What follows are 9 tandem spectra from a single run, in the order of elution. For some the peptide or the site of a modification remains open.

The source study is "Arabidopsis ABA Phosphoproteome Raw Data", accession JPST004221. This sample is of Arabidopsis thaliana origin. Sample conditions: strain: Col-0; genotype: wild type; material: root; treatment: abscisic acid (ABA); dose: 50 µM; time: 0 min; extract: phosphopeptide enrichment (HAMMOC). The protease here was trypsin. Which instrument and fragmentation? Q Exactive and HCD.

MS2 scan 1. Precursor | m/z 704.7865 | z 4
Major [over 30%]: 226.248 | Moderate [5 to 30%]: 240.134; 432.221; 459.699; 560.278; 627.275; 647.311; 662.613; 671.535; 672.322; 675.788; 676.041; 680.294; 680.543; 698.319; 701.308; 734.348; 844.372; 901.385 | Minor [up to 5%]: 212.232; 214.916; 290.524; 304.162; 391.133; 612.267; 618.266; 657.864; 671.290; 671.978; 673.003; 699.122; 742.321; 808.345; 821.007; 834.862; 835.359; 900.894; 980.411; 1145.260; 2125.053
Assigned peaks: {"y(2)+ +ER": 304.162, "y(3)+ +Q": 432.221, "y(4)+ +Q": 560.278, "y(5)+ +S": 647.311, "y(6)+ +S": 734.348, "b(14)++": 808.345, "b(16)++ +AN": 900.894, "y(8)-H3PO4++": 459.699, "b(2)-H2O+": 240.134, "b(13)-NH3++": 742.321, "b(15)-H2O++": 834.862, "b(15)-NH3++": 835.359, "precursor-H3PO4++++": 680.294, "precursor-H3PO4++++ isotope": 680.543}
Potential peptides:
#1 EKPHSDYEKVDDGDANS(ph)DSSQQER | 0.80
#2 EKPHS(ph)DYEKVDDGDANSDSSQQER | 0.05
#3 none of these | 0.15
Positional isomers that this scan does not fully resolve.
Observed mass: 2815.117 Da

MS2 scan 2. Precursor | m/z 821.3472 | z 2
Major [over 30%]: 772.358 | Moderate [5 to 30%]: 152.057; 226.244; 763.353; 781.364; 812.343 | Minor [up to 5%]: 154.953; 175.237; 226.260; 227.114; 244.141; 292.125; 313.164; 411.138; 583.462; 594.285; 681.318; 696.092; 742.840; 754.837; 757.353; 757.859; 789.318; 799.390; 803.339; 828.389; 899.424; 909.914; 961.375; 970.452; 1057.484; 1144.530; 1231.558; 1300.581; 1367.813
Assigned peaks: {"y(6)+": 594.285, "y(7)+ +S": 681.318, "y(8)+ +F": 828.389, "y(9)+ +A": 899.424, "y(10)+ +A": 970.452, "y(11)+ +S": 1057.484, "y(12)+ +S": 1144.530, "y(13)+ +S": 1231.558, "b(2)+ +SR": 244.141, "b(3)+ +S(ph)": 411.138, "b(9)+": 961.375, "y(14)-H3PO4+": 1300.581, "b(2)-NH3+": 227.114, "b(3)-H3PO4+": 313.164, "precursor-H3PO4++": 772.358, "precursor-H2O++": 812.343}
Potential peptides:
#1 SRS(ph)SSSAAFSSSASSR | 0.95
Theoretical neutral mass: 1640.6792 Da
Intensity explained: 69%
Observed mass: 1640.680 Da

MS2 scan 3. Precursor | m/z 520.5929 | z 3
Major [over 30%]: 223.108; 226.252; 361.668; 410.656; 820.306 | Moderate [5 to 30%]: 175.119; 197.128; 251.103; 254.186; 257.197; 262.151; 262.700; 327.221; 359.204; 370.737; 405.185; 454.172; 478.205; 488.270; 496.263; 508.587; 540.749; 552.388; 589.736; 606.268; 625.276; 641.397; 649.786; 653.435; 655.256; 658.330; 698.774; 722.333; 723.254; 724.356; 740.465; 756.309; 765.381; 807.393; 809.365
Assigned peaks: {"y(1)+ +R": 175.119, "y(2)+ +S": 262.151, "y(5)+ +FM(ox)S(ph)": 723.254, "y(6)+ +P": 820.306, "y(6)++": 410.656, "y(7)++ +S": 454.172, "b(2)+ +KK": 257.197, "b(5)+ +PVV": 552.388, "b(6)+ +T": 653.435, "b(6)++": 327.221, "b(7)+ +S": 740.465, "b(7)++": 370.737, "y(4)-H3PO4+": 478.205, "y(5)-H3PO4+": 625.276, "y(6)-H3PO4+": 722.333, "y(6)-CH4SO+": 756.309, "y(6)-H3PO4++": 361.668, "y(7)-H3PO4+": 809.365, "y(7)-H3PO4++": 405.185, "internal PV": 197.128}
Potential peptides:
#1 KKPVVTSPFM(ox)S(ph)SR | 0.85
#2 KKPVVTSPFM(ox)SS(ph)R | 0.10
Positional isomers that this scan does not fully resolve.
Theoretical neutral mass: 1558.7579 Da
Intensity explained: 56%
Observed mass: 1558.757 Da

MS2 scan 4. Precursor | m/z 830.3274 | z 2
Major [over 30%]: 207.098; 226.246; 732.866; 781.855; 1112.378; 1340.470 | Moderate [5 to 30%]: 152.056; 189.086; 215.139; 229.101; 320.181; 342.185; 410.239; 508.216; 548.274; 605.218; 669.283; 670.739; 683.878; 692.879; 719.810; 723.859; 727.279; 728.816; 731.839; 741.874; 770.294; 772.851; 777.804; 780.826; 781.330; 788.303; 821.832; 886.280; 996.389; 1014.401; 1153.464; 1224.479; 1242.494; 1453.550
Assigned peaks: {"y(2)+ +TS": 207.098, "y(3)+ +I": 320.181, "y(5)+ +PM": 548.274, "b(8)+": 886.280, "b(10)+ +PE": 1112.378, "b(11)++ +P": 605.218, "b(12)+ +M": 1340.470, "b(12)++": 670.739, "b(13)+ +I": 1453.550, "b(13)++": 727.279, "b(14)++ +T": 777.804, "y(2)-H2O+": 189.086, "b(8)-H3PO4+": 788.303, "b(10)-H3PO4+": 1014.401, "b(12)-H3PO4+": 1242.494, "b(14)-H3PO4++": 728.816, "precursor-H3PO4++": 781.330, "internal IT": 215.139, "internal PM": 229.101, "internal PMI": 342.185}
Potential peptides:
#1 KSADDS(ph)SDPEPMITS | 0.35
#2 KSADDSS(ph)DPEPMITS | 0.30
#3 KS(ph)ADDSSDPEPMITS | 0.25
Positional isomers that this scan does not fully resolve.
Observed mass: 1658.640 Da

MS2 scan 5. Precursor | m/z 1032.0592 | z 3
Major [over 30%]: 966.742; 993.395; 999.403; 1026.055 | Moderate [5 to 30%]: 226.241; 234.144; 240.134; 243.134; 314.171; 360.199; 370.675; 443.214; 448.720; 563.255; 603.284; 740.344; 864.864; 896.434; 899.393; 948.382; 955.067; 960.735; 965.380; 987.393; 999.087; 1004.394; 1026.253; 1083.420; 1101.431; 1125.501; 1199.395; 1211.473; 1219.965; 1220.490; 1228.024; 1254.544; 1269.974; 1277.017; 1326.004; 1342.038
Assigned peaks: {"y(3)+ +ANR": 360.199, "y(5)+ +NE": 603.284, "y(6)+ +H": 740.344, "y(6)++": 370.675, "y(8)+ +GV": 896.434, "y(8)++": 448.720, "y(11)+ +GGD": 1125.501, "y(11)++": 563.255, "y(12)+ +E": 1254.544, "y(17)++": 948.382, "y(17)-H3PO4++": 899.393, "y(18)-NH3++": 1004.394, "b(2)-H2O+": 240.134, "b(10)-H3PO4+": 1101.431, "precursor-H3PO4+++": 999.403, "precursor-H2O+++": 1026.055}
Potential peptides:
#1 EKNSVS(ph)DDDEPS(ph)FTEEGGDGVHNEANR | 0.45
#2 EKNS(ph)VSDDDEPS(ph)FTEEGGDGVHNEANR | 0.20
#3 EKNSVS(ph)DDDEPSFT(ph)EEGGDGVHNEANR | 0.15
#4 EKNS(ph)VSDDDEPSFT(ph)EEGGDGVHNEANR | 0.05
Positional isomers that this scan does not fully resolve.
Observed mass: 3093.156 Da

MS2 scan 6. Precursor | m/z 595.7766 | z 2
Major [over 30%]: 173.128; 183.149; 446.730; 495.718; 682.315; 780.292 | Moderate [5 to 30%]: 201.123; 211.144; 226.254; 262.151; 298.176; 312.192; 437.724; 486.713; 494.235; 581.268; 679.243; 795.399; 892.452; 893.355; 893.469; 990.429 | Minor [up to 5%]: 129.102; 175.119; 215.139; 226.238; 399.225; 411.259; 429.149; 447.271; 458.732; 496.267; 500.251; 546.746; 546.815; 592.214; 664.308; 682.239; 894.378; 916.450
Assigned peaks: {"y(1)+ +R": 175.119, "y(2)+ +S": 262.151, "y(3)+ +S(ph)": 429.149, "y(4)+ +Y": 592.214, "y(5)+ +S": 679.243, "y(6)+ +T": 780.292, "y(8)+ +PI": 990.429, "y(8)++": 495.718, "b(2)+ +SL": 201.123, "b(3)+ +P": 298.176, "b(4)+ +I": 411.259, "y(4)-H3PO4+": 494.235, "y(5)-H3PO4+": 581.268, "y(6)-H3PO4+": 682.315, "y(7)-H3PO4+": 795.399, "y(8)-H3PO4+": 892.452, "y(8)-H3PO4++": 446.730, "y(8)-H2O++": 486.713, "a(2)+": 173.128, "internal LP-CO": 183.149, "internal LP": 211.144, "internal IT": 215.139, "internal PIT": 312.192, "internal PITS": 399.225}
Potential peptides:
#1 SLPITSYS(ph)SR | 0.95
Theoretical neutral mass: 1189.5380 Da
Intensity explained: 89%
Observed mass: 1189.539 Da

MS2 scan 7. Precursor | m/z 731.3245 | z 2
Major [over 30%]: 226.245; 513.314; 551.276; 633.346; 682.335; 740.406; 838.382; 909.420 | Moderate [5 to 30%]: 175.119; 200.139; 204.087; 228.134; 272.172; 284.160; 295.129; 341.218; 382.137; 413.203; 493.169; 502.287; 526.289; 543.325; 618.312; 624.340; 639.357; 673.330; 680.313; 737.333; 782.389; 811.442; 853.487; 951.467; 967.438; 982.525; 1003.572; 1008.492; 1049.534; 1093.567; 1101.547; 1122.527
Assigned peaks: {"y(1)+ +R": 175.119, "y(4)+ +PQL": 513.314, "y(5)+ +S(ph)": 680.313, "y(6)+ +G": 737.333, "y(7)+ +T": 838.382, "y(8)+ +L": 951.467, "b(3)+ +S(ph)LT": 382.137, "y(6)-H3PO4+": 639.357, "y(7)-H3PO4+": 740.406, "y(8)-H3PO4+": 853.487, "y(9)-H3PO4+": 982.525, "b(3)-H3PO4+": 284.160, "b(4)-H3PO4+": 413.203, "b(4)-H2O+": 493.169, "b(5)-H3PO4+": 526.289, "precursor-H3PO4++": 682.335}
Potential peptides:
#1 S(ph)LTELTGS(ph)PQLR | 0.95
#2 SLT(ph)ELTGS(ph)PQLR | 0.05
Positional isomers that this scan does not fully resolve.
Theoretical neutral mass: 1460.6313 Da
Intensity explained: 45%
Observed mass: 1460.634 Da

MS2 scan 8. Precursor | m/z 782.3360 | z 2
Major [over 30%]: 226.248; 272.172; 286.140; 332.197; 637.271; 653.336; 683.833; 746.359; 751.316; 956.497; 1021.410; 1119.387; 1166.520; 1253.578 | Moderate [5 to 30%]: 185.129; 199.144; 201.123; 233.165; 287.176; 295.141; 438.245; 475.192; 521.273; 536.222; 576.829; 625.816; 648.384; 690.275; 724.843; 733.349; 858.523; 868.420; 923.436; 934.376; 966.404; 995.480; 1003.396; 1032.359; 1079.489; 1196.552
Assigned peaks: {"y(2)+ +PR": 272.172, "y(5)+ +PST(ph)": 637.271, "y(6)+ +N": 751.316, "y(9)+ +GGS(ph)": 1032.359, "y(10)+ +S": 1119.387, "y(12)++ +FL": 690.275, "b(2)+ +LA": 185.129, "b(3)+ +F": 332.197, "y(6)-H3PO4+": 653.336, "y(9)-H3PO4+": 934.376, "y(10)-H3PO4+": 1021.410, "precursor-H3PO4++": 733.349}
Potential peptides:
#1 LAFLSGGS(ph)NPST(ph)PR | 0.80
#2 LAFLSGGS(ph)NPS(ph)TPR | 0.15
Positional isomers that this scan does not fully resolve.
Observed mass: 1562.657 Da

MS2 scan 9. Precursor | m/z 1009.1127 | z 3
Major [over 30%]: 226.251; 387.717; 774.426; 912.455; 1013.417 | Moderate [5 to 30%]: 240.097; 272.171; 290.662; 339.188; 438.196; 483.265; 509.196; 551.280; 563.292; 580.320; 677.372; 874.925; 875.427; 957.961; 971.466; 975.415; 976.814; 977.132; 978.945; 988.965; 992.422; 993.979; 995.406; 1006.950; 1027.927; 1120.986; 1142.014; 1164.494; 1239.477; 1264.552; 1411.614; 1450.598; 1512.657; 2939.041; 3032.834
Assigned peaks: {"y(4)+": 483.265, "y(5)+ +P": 580.320, "y(5)++": 290.662, "y(6)+ +P": 677.372, "y(6)++": 339.188, "y(7)+ +P": 774.426, "y(7)++": 387.717, "y(15)++": 874.925, "y(17)++ +PS(ph)": 1006.950, "b(2)+ +(pyro)-QQ": 240.097, "b(10)+": 1013.417, "y(5)-NH3+": 563.292, "y(17)-H3PO4++": 957.961, "b(5)-H2O+": 509.196, "b(10)-H2O+": 995.406, "y(15)++ isotope": 875.427}
Potential peptides:
#1 (pyro)-QQEGTDGSNLPS(ph)PQFNNNM(ox)LPPPPPNR | 0.90
Theoretical neutral mass: 3024.3073 Da
Intensity explained: 54%
Observed mass: 3024.316 Da